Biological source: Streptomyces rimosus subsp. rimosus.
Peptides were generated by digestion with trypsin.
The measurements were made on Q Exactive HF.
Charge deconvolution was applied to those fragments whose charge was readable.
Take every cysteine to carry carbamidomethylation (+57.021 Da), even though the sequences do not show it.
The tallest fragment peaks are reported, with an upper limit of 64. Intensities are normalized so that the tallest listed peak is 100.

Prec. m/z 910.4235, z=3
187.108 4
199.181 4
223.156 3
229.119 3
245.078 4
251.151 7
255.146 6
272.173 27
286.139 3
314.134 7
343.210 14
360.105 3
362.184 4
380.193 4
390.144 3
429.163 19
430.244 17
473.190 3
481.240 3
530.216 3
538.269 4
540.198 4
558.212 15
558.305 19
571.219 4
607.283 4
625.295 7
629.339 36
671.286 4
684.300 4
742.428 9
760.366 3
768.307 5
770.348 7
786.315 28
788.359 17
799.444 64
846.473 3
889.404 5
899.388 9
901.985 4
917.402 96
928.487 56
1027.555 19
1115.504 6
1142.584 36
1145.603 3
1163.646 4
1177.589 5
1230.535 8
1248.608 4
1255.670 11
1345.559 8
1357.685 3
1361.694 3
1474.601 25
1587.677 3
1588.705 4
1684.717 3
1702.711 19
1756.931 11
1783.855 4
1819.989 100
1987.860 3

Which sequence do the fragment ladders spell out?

Precursor m/z = 910.4235, charge = 3+, neutral mass = 2728.249 Da.

The y series goes from the C-terminus, and its starting value is water plus a proton (19.018):
y2 272.173: +253.155 = a gap that may be P + R (this step gives no order)
y3 343.210: +71.037 = A
y4 430.244: +87.034 = S
y5 558.305: +128.061 = Q
y6 629.339: +71.034 = A
y7 742.428: +113.089 = L/I
y8 799.444: +57.016 = G
y9 928.487: +129.043 = E
y10 1027.555: +99.068 = V
y11 1142.584: +115.029 = D
y12 1255.670: +113.086 = L/I
Going from the last y ion to the whole peptide (MH+): 1473.59 = an unread stretch

The b ions, taken from the N-terminus, build up from a proton (1.007):
b2 251.151: +250.144 = a gap that may be H + L/I (this step gives no order)
b3 380.193: +129.042 = E
b4 481.240: +101.047 = T
b5 538.269: +57.029 = G
b6 625.295: +87.026 = S
b7 788.359: +163.064 = Y
b8 917.402: +129.043 = E
b10 1115.504: +198.102 = a gap that may be P + T (this step gives no order)
b11 1230.535: +115.031 = D
b12 1345.559: +115.024 = D
b13 1474.601: +129.042 = E
b14 1587.677: +113.076 = L/I
b15 1702.711: +115.034 = D
b ion 1987.860: +285.149 = a gap that may be E + R, or V + W (this step gives no order)

From these steps alone: (250.144 Da)ETGSYE(198.102 Da)DDELDVEGLAQSA(253.155 Da). Leu and Ile weigh the same, so both are written L.

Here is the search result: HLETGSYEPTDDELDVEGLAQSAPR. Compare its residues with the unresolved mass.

250.144: HL, 250.143 by calculation
198.102: PT, 198.100 by calculation
253.155: PR, 253.154 by calculation
Whole peptide: calculated 2728.246 Da, measured 2728.249.

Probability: 0.99
Annotated peaks: b8 = 917.402, y8 = 799.444, y9 = 928.487, y6 = 629.339, y11 = 1142.584, y2 = 272.173, b13 = 1474.601, y10 = 1027.555, b15 = 1702.711, internal PTDD = 429.163, y5 = 558.305, y4 = 430.244, b7 = 788.359, y3 = 343.210, y12 = 1255.670, b8-18 = 899.388, y7 = 742.428, b12 = 1345.559, b11 = 1230.535, b7-18 = 770.348, b6 = 625.295, internal PTD = 314.134, b2 = 251.151, y2-17 = 255.146, b10 = 1115.504, a8 = 889.404, b3 = 380.193, b6-18 = 607.283, b5 = 538.269, b3-18 = 362.184, internal DE = 245.078, internal PTDDEL = 671.286, b14 = 1587.677, a2 = 223.156, internal LD = 229.119, internal DDEL = 473.190, b4 = 481.240, internal VEG = 286.139, a7 = 760.366, internal DDE = 360.105, b15-18 = 1684.717, b18 = 1987.860